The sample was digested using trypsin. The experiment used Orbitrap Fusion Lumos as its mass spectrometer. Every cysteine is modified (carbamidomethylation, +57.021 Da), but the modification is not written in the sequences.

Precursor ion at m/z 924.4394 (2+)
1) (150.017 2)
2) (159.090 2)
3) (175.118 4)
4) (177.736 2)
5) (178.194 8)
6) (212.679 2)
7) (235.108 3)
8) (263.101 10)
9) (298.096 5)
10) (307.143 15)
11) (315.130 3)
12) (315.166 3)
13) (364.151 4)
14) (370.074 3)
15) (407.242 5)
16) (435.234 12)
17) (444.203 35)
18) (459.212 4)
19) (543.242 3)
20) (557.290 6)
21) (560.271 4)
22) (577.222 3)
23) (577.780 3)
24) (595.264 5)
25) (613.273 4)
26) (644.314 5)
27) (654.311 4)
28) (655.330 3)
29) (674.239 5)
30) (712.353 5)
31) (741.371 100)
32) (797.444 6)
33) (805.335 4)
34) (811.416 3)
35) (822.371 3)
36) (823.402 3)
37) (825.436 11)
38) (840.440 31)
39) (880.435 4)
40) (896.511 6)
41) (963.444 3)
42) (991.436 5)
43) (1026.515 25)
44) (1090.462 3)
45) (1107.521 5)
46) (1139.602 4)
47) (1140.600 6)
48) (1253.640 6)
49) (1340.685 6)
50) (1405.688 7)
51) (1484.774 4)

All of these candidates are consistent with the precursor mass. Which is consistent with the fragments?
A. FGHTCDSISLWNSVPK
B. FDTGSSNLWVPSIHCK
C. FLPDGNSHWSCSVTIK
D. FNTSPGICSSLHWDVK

The answer is B. The b and y ions that match come to 1 for A, 14 for B, 1 for C and 1 for D.

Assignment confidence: 0.99
Annotated peaks: y6 (741.371), y3 (444.203), y7 (840.440), y8 (1026.515), y2 (307.143), int(PSIH) (435.234), b2 (263.101), y10 (1253.640), y11 (1340.685), y4 (557.290), int(HC) (298.096), int(PSIHC) (595.264), y5 (644.314), b10 (1107.521), y9 (1139.602), b8-NH3 (805.335), b3 (364.151), a2 (235.108), y7-NH3 (823.402), int(SNL) (315.166), b6-H2O (577.222), b8 (822.371), Imm-W (159.090)